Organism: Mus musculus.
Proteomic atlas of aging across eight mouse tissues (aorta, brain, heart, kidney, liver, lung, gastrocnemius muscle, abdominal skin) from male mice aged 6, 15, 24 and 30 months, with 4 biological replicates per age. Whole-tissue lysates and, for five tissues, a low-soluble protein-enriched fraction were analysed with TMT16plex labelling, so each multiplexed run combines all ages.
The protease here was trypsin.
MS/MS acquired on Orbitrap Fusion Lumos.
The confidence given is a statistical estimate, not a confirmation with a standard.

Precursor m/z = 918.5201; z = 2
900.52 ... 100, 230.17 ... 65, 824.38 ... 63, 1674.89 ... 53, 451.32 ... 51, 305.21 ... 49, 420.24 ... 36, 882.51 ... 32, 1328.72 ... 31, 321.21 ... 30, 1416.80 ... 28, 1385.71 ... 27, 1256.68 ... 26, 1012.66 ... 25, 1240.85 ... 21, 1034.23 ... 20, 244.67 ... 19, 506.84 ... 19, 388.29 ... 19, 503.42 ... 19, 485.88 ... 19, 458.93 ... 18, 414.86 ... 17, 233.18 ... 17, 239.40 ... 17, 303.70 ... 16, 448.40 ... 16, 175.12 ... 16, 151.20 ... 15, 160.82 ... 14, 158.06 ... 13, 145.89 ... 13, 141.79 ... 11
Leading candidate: (tmtpro)-DAW(diox)DK(tmtpro)EK(tmtpro) (confidence 85%)
Modifications: a TMTpro tag on the N-terminus, dioxidation on W3, a TMTpro tag on K5 and a TMTpro tag on K7
Precursor error: +0.5 ppm
Matched intensity: 36%
Bonds covered: 4 of 6
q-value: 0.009
Source protein: Nebulin (Neb, A0A571BF58)
Species: Mus musculus
Order not fixed by the main ion series: A2-D4
Annotation:
b4 824.38
y1 451.32
whole tag 305.21
b1 420.24
y5-NH3 1328.72
y6 1416.80
b6 1385.71
b5 1256.68
y3 1012.66